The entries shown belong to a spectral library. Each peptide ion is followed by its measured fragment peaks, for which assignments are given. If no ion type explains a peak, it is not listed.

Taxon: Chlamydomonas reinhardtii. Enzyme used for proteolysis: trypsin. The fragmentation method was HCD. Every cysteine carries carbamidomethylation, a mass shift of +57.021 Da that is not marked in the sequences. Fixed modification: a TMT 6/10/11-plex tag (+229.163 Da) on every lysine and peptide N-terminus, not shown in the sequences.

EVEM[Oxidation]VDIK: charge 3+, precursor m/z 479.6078
187.107   3 (internal VD-28)
215.102   3 (internal VD)
219.115   4 (internal M[Oxidation]V-28)
230.169   30 (cleaved tag)
247.110   2 (internal M[Oxidation]V)
259.074   6 (internal EM[Oxidation]-18)
277.084   11 (internal EM[Oxidation])
331.216   6 (a1)
359.211   35 (b1)
359.248   2 (y1-17)
376.274   89 (y1)
430.285   12 (a2)
440.269   3 (b2-18)
458.279   56 (b2)
489.358   64 (y2)
559.327   10 (a3)
569.309   5 (b3-18)
586.374   6 (y3-18)
587.322   100 (b3)
604.385   42 (y3)
670.358   19 (b4-64)
685.443   2 (y4-18)
703.452   8 (y4)
716.346   4 (b4-18)
734.356   31 (b4)
769.426   2 (b5-64)
884.453   10 (b6-64)
948.455   3 (b6)
Reliability: very strong, 99%

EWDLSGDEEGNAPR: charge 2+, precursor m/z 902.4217
112.087   4 (imm. R-17)
158.092   7 (y1-17)
159.091   3 (imm. W)
175.118   15 (y1)
230.169   50 (cleaved tag)
255.144   41 (y2-17)
272.170   23 (y2)
326.181   8 (y3-17)
331.216   29 (a1)
343.207   9 (y3)
359.211   58 (b1)
440.223   6 (y4-17)
457.250   3 (y4)
514.271   40 (y5)
517.296   8 (a2)
545.290   15 (b2)
643.313   21 (y6)
660.316   100 (b3)
745.405   3 (a4)
754.345   5 (y7-18)
772.355   59 (y7)
773.401   22 (b4)
832.434   3 (a5)
842.421   4 (b5-18)
860.432   16 (b5)
887.379   4 (y8)
893.412   10 (p-18^2)
917.453   7 (b6)
944.404   11 (y9)
1031.434   23 (y10)
1032.480   37 (b7)
1126.507   4 (y11-18)
1127.497   3 (y11-17)
1133.526   3 (a8)
1144.518   63 (y11)
1161.521   15 (b8)
1242.516   3 (y12-17)
1259.544   18 (y12)
1262.567   3 (a9)
1290.563   10 (b9)
1347.585   8 (b10)
1433.632   3 (a11)
1445.623   30 (y13)
1461.629   13 (b11)
1532.666   6 (b12)
Reliability: very strong, 99%

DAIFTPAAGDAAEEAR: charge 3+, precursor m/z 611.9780
112.087   4 (imm. R-17)
115.086   5 (internal AA-28)
120.080   46 (imm. F)
141.102   31 (internal PA-28)
143.081   4 (internal AA)
158.092   9 (y1-17)
159.076   3 (internal DA-28)
169.096   35 (internal PA)
171.112   3 (internal TP-28)
175.118   28 (y1)
187.071   3 (internal DA)
199.107   4 (internal TP)
201.086   5 (internal AE)
229.128   4 (y2-17)
230.169   17 (cleaved tag)
240.133   10 (internal PAA)
244.092   7 (internal AGD)
246.155   28 (y2)
259.091   3 (internal EE)
270.143   3 (internal TPA)
297.154   4 (internal PAAG)
315.128   6 (internal AAGD)
330.128   3 (internal AEE)
345.196   15 (b1)
375.197   11 (y3)
388.238   10 (a2)
412.181   9 (internal PAAGD)
416.232   54 (b2)
501.321   17 (a3)
504.239   9 (y4)
529.316   100 (b3)
575.276   17 (y5)
646.312   53 (y6)
648.389   12 (a4)
676.384   72 (b4)
749.436   10 (a5)
759.421   35 (b5-18)
761.339   14 (y7)
777.431   42 (b5)
818.360   44 (y8)
889.397   44 (y9)
945.519   4 (b7)
960.433   30 (y10)
1057.486   26 (y11)
Reliability: very strong, 99%

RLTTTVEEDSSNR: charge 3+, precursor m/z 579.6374
112.087   19 (imm. R-17)
158.092   15 (y1-17)
173.128   11 (internal TV-28)
175.119   56 (y1)
193.639   13 (b1^2)
201.123   8 (internal TV)
230.169   30 (cleaved tag)
272.135   13 (y2-17)
289.161   8 (y2)
376.192   14 (y3)
392.746   16 (b5-18^2)
401.752   29 (b5^2)
446.198   8 (y4-17)
451.286   15 (b6^2)
463.225   100 (y4)
482.328   9 (b2-17)
515.807   39 (b7^2)
573.632   7 (p-18^3)
573.966   20 (p-17^3)
583.375   11 (b3-17)
637.842   45 (b9^2)
672.352   8 (b10-18^2)
681.357   12 (b10^2)
684.423   13 (b4-17)
689.284   8 (y6-18)
707.293   47 (y6)
784.487   8 (b5-18)
785.474   20 (b5-17)
802.495   13 (b5)
818.327   15 (y7-18)
819.317   9 (y7-17)
836.336   53 (y7)
935.403   19 (y8)
1036.453   8 (y9)
Reliability: very strong, 99%

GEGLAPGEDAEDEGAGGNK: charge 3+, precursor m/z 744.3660
155.081   5 (internal PG)
159.076   5 (internal EG-28)
169.096   1 (internal AP)
186.087   1 (internal GAG)
187.071   6 (internal EG)
201.086   2 (internal AE)
217.081   2 (internal ED-28)
227.065   3 (internal ED-18)
230.169   31 (cleaved tag)
245.076   8 (internal ED)
284.086   2 (internal GED-18)
284.123   11 (internal PGE)
302.097   7 (internal GED)
316.112   3 (internal EDA)
376.274   18 (y1)
399.149   29 (internal PGED)
416.233   6 (b2)
470.185   7 (internal PGEDA)
473.253   11 (b3)
473.287   1 (y2-17)
490.316   11 (y2)
547.339   17 (y3)
558.343   17 (a4)
586.337   47 (b4)
599.230   6 (internal PGEDAE)
604.359   54 (y4)
629.380   11 (a5)
639.364   1 (b5-18)
657.375   100 (b5)
675.395   10 (y5)
732.417   23 (y6)
811.449   4 (b7)
843.450   3 (y7-18)
861.460   4 (y7)
912.498   1 (a8)
940.488   6 (b8)
976.485   4 (y8)
1055.517   10 (b9)
1105.530   2 (y9)
1126.552   4 (b10)
1255.591   1 (b11)
1256.591   2 (b11 iso1)
Reliability: very strong, 99%

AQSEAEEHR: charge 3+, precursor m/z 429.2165
110.071   59 (imm. H)
112.087   25 (imm. R-17)
156.592   7 (y2^2)
157.108   8 (y1-18)
158.092   15 (y1-17)
175.118   100 (y1)
230.169   64 (cleaved tag)
273.211   16 (a1)
276.629   8 (y4-18^2)
295.150   14 (y2-17)
301.206   74 (b1)
312.177   74 (y2)
321.152   6 (y5^2)
401.270   18 (a2)
423.209   13 (p-18^3)
441.218   44 (y3)
488.301   18 (a3)
498.285   52 (b3-18)
499.269   7 (b3-17)
516.296   76 (b3)
552.250   15 (y4-18)
570.262   52 (y4)
617.344   33 (a4)
641.298   59 (y5)
645.339   64 (b4)
716.376   8 (b5)
Reliability: very strong, 99%